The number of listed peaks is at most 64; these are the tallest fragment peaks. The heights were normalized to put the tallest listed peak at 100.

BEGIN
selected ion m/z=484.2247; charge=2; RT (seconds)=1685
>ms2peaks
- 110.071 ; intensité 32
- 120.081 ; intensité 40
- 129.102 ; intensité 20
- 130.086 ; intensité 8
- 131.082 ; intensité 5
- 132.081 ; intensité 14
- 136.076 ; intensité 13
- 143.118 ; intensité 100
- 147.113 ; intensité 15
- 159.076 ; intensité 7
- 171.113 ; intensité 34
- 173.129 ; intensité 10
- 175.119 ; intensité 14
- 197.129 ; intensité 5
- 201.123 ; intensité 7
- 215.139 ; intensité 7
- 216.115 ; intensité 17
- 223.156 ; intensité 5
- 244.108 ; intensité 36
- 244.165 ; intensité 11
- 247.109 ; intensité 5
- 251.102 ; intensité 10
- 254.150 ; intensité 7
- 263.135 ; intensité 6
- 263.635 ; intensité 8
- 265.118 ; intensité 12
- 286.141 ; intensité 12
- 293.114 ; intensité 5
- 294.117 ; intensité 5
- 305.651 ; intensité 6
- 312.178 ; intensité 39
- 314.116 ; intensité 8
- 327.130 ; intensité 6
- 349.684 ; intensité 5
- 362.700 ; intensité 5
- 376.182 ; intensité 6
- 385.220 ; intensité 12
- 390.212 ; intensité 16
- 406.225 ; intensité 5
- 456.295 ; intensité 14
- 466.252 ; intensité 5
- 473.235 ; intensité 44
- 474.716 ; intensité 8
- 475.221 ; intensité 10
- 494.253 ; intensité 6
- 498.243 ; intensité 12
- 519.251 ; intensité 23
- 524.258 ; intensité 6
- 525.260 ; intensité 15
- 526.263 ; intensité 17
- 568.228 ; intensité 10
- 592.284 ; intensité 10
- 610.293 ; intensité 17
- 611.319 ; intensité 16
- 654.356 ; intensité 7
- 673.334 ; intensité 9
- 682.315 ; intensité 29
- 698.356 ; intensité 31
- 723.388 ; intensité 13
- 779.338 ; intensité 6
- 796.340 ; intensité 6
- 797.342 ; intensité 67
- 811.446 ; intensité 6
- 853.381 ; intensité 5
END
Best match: GLDYESQR
Chance of being right: 90%
Next best: nothing close
Mods: none
Molecular formula: C40H62N12O16
Calculated mass: 966.4407 Da
Bonds covered: 5 of 7
Protein: Golgin B1 (Golgb1, G3V6A8)
Species: Rattus norvegicus
Precursor neutral mass: 966.435 Da
Order taken from the database: G1-L2, S6-Q7
Annotation: 143.118 a2+; 797.342 y6+; 171.113 b2+; 682.315 y5+; 519.251 y4+; 390.212 y3+; 175.119 y1+; 136.076 imm. Y; 286.141 b3+; 475.221 p-H2O++; 779.338 y6-H2O+

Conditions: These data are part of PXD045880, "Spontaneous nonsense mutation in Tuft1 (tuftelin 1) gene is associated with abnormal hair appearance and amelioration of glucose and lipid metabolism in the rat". The sample is from Rattus norvegicus. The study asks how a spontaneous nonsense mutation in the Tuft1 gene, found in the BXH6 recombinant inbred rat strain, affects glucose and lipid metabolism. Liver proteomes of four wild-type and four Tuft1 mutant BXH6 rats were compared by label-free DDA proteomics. Sample details: strain: BXH6 recombinant inbred; material: liver; genotype: Tuft1 nonsense mutant. The peptides come from proteins digested with trypsin. MS instrument: Orbitrap Exploris 480 | fragmentation: HCD.